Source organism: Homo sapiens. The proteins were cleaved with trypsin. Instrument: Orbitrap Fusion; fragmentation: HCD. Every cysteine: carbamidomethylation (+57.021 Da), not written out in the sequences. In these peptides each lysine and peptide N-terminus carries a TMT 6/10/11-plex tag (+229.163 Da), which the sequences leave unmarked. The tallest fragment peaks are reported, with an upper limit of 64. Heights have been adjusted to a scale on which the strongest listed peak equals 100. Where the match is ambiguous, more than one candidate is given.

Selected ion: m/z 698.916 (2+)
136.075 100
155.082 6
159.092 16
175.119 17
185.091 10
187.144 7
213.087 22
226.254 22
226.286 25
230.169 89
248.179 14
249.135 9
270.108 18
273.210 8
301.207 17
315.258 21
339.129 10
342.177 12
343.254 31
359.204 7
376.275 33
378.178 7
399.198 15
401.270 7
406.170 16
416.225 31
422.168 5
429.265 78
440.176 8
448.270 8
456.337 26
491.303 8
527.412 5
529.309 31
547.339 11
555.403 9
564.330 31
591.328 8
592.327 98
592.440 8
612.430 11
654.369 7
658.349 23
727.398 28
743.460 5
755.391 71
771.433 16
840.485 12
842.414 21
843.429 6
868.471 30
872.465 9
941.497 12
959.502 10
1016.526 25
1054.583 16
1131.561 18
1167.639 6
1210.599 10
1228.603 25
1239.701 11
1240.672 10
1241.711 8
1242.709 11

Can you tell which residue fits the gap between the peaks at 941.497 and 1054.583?
The spacing of 113.086 matches leucine or isoleucine (L/I), whose residue mass is 113.084.

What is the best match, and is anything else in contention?
#1 ILVGMYDK (prob. 99%)

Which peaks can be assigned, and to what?
Y immonium 136.075, intact tag 230.169, y1 376.275, b1 343.254, b2 456.337, y5 842.414, a1 315.258, y7 1054.583, y6 941.497, b4 612.430, b3 555.403, y2 491.303, y3 654.369, b5 743.460, a3 527.412

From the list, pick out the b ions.
b1, b2, b3, b4 and b5.

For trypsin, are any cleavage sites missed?
Missed cleavages: none.